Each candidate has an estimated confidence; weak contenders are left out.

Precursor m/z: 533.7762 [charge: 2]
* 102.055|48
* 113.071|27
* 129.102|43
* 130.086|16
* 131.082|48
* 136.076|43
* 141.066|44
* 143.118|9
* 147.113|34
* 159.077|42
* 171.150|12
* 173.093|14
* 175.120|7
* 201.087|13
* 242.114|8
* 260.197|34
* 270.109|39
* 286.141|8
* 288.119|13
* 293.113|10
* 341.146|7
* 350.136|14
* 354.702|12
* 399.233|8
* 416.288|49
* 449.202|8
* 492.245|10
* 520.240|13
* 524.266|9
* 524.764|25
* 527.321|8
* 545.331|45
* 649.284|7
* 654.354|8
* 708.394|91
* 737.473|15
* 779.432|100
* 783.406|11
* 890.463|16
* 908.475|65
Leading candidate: GTEAYEGVIK
How sure: 99%
Alternative assignments: none
Chemical formula: C47H75N11O17; Monoisotopic mass: 1065.5342 Da; Error: +3.4 ppm; Explained intensity: 84%; From protein: S-layer protein (slp, Q6M088); Location: 273-282; Measured neutral mass: 1065.538 Da; Residues whose order the peaks leave open: G1-T2, G7-V8
Annotation:
  147.113 y1
  260.197 y2
  416.288 y4
  545.331 y5
  708.394 y6
  354.702 y6²⁺
  779.432 y7
  908.475 y8
  159.077 b2
  288.119 b3
  129.102 y1-H2O
  130.086 y1-NH3
  527.321 y5-H2O
  890.463 y8-H2O
  141.066 b2-H2O
  270.109 b3-H2O
  341.146 b4-H2O
  131.082 a2
  173.093 int. EA-CO
  201.087 int. EA
  286.141 int. EGV
  293.113 int. YE
  350.136 int. YEG
  449.202 int. YEGV
  102.055 imm(E)
  136.076 imm(Y)

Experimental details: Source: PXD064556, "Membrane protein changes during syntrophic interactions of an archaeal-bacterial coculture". The study's record names Nitratidesulfovibrio vulgaris str. Hildenborough and Methanococcus maripaludis S2. Recorded for this sample: treatment: monoculture; material: whole cells; medium: CCMA medium, anaerobic, 37 °C; time: stationary phase. Enzymatic digestion was performed using trypsin. Acquisition details: instrument Orbitrap Exploris 480, fragmentation HCD.